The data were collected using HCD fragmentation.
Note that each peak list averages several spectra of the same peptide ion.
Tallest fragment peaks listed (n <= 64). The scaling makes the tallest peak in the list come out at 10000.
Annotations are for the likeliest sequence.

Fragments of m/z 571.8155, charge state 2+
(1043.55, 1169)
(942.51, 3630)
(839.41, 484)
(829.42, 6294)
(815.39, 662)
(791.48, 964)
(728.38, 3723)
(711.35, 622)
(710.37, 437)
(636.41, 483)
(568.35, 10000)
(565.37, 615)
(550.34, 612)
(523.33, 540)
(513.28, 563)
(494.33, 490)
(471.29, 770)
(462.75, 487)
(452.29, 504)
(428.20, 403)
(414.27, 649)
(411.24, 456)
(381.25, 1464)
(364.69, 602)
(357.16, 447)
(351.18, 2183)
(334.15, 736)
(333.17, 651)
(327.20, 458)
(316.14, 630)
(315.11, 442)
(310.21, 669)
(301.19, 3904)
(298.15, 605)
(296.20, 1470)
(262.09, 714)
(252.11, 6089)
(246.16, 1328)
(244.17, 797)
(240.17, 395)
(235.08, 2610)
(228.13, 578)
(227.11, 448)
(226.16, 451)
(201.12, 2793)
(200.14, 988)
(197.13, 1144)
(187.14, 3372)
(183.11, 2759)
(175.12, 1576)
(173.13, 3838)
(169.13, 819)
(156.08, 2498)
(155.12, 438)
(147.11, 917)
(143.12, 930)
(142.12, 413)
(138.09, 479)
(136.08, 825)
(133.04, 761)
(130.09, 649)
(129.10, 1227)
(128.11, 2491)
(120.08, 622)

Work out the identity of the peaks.
y1 at 147.11, y2 at 244.17, y3 at 301.19, y4 at 414.27, y5 at 471.29, y6 at 568.35, y7 at 728.38, y7(2+) at 364.69, y8 at 829.42, y9 at 942.51, y10 at 1043.55, b2 at 201.12, y1-18 at 129.10, y1-17 at 130.09, y2-18 at 226.16, y9-18(2+) at 462.75, y10-18(2+) at 513.28, b2-18 at 183.11, b3-18 at 296.20, b7-18 at 711.35, a2 at 173.13, int GIG at 228.13, int TC(+57.02) at 262.09, int C(+57.02)PG at 315.11, int C(+57.02)PGI at 428.20, immonium C(cam) at 133.04

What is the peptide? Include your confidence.
VTLTC(+57.02)PGIGPK, probability 99%